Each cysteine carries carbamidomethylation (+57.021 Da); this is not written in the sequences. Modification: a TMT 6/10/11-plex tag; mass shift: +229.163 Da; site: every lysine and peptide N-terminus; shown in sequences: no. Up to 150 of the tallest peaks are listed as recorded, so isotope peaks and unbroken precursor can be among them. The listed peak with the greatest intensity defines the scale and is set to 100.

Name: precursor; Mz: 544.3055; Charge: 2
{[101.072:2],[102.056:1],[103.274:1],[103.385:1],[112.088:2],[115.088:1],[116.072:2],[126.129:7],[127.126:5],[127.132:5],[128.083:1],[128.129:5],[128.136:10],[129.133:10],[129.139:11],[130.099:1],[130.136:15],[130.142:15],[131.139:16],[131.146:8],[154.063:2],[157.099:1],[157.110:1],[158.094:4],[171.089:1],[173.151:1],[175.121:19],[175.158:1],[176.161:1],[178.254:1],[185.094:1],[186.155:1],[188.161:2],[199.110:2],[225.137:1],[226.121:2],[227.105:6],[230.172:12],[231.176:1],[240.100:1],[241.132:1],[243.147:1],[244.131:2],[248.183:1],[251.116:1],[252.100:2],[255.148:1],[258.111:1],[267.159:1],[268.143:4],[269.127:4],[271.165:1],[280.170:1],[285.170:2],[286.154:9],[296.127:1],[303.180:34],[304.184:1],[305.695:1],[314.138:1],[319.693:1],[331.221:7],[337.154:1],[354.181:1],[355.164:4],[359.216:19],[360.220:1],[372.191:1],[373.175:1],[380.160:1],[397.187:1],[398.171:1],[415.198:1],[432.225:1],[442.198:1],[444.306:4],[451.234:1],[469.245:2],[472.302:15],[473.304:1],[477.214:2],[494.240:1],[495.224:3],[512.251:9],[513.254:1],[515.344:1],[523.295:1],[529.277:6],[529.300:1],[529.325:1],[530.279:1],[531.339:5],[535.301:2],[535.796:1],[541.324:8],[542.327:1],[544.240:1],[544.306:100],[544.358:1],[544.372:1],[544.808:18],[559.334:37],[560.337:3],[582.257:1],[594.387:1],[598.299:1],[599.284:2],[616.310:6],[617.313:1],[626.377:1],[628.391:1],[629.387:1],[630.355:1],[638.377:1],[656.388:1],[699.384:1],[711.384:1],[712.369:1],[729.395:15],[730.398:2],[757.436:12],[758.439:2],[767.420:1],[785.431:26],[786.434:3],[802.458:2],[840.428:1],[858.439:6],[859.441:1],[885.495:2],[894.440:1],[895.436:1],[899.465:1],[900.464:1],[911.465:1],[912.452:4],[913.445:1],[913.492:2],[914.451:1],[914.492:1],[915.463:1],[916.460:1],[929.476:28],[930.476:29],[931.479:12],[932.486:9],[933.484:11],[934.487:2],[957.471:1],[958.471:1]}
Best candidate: ELSPEQR (secure)
Theoretical neutral mass: 1086.5872 Da
Error: +8.5 ppm
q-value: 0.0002
From protein: Protein-arginine kinase (mcsB, B8G1T2)
Position in protein: 328-334
Observed mass: 1086.596 Da
Stretches of unproven order: none
Peaks accounted for:
175.121,y1 +R
303.180,y2 +Q
432.225,y3 +E
529.277,y4 +P
616.310,y5 +S
729.395,y6 +L
359.216,b1 +E
472.302,b2 +L
559.334,b3 +S
656.388,b4 +P
785.431,b5 +E
913.492,b6 +Q
157.110,y1-H2O
158.094,y1-NH3
285.170,y2-H2O
286.154,y2-NH3
415.198,y3-NH3
512.251,y4-NH3
598.299,y5-H2O
599.284,y5-NH3
711.384,y6-H2O
712.369,y6-NH3
541.324,b3-H2O
638.377,b4-H2O
767.420,b5-H2O
331.221,a1
444.306,a2
531.339,a3
628.391,a4
757.436,a5
885.495,a6
535.301,prec-H2O²⁺
535.796,prec-NH3²⁺
544.306,prec²⁺
157.099,internal SP-CO
185.094,internal SP
199.110,internal PE-CO
227.105,internal PE
240.100,internal EQ-H2O
258.111,internal EQ
296.127,internal SPE-H2O
314.138,internal SPE
337.154,internal PEQ-H2O
355.164,internal PEQ
442.198,internal SPEQ
101.072,imm Q
102.056,imm E
112.088,imm R-NH3
230.172,cleaved tag
126.129,tag reporter
127.126,tag reporter
127.132,tag reporter
128.129,tag reporter
128.136,tag reporter
129.133,tag reporter
129.139,tag reporter
130.136,tag reporter
130.142,tag reporter
131.139,tag reporter
131.146,tag reporter
231.176,cleaved tag iso1
304.184,y2 iso1
360.220,b1 iso1
473.304,b2 iso1
513.254,y4-NH3 iso1
530.279,y4 iso1
542.327,b3-H2O iso1
544.808,prec²⁺ iso1
560.337,b3 iso1
617.313,y5 iso1
730.398,y6 iso1
758.439,a5 iso1
786.434,b5 iso1
914.492,b6 iso1

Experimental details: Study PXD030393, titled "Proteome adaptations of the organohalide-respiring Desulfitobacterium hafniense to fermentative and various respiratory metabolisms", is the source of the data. organism=Desulfitobacterium hafniense DCB-2. Sample conditions: strain: DCB-2; material: cells; extract: OFF-Gel peptide fraction; fraction: 02. The peptides come from proteins digested with trypsin. Setup: Orbitrap Fusion Lumos, HCD.